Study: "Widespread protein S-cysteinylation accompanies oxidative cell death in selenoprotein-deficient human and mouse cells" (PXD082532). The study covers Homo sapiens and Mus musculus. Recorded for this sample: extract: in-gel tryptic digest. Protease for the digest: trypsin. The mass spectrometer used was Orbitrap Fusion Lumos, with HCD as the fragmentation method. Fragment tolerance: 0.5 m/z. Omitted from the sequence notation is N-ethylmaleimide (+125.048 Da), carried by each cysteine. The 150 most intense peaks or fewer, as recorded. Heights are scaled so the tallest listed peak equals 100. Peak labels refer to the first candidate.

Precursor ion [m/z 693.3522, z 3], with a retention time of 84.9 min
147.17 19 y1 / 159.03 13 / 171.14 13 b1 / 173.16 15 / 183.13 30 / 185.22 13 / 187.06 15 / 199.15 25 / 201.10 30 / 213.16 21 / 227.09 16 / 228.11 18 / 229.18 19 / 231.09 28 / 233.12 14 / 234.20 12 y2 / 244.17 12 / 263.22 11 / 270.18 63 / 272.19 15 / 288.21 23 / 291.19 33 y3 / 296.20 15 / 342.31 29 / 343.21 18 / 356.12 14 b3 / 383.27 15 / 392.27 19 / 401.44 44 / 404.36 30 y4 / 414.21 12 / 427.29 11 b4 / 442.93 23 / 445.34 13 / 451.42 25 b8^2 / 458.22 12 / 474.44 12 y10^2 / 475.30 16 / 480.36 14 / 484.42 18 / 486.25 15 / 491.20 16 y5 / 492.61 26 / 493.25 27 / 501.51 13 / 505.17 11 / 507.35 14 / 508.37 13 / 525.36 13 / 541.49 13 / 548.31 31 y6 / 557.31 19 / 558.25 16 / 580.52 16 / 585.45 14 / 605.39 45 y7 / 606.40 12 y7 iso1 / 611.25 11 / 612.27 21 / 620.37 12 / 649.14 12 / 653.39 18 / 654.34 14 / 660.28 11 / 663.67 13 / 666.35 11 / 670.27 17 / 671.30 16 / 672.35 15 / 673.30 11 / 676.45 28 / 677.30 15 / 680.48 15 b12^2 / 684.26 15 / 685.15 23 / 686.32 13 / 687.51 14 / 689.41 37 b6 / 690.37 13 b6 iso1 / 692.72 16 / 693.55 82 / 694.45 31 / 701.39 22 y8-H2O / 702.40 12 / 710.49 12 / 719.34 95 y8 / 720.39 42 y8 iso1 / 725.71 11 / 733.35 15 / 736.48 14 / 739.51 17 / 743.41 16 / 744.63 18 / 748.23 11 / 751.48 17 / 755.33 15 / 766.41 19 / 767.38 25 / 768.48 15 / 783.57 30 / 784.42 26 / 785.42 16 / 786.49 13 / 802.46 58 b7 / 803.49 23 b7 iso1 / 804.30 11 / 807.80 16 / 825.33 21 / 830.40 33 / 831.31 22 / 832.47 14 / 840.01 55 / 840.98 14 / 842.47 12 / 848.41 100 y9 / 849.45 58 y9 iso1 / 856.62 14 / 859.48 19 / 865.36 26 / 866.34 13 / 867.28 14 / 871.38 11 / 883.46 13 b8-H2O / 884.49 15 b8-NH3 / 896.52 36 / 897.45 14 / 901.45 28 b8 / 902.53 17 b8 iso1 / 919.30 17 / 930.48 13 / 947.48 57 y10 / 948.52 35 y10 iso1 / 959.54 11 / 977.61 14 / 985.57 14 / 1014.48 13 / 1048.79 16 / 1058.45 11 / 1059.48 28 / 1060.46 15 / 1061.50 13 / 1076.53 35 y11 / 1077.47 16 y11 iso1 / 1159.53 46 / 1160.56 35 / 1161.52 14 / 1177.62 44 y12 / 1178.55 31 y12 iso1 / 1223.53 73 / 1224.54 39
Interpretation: (+42.01)-QKGADFLVTEVENGGSLGSK
Estimated probability: 35%
Runners-up: something unlisted 65%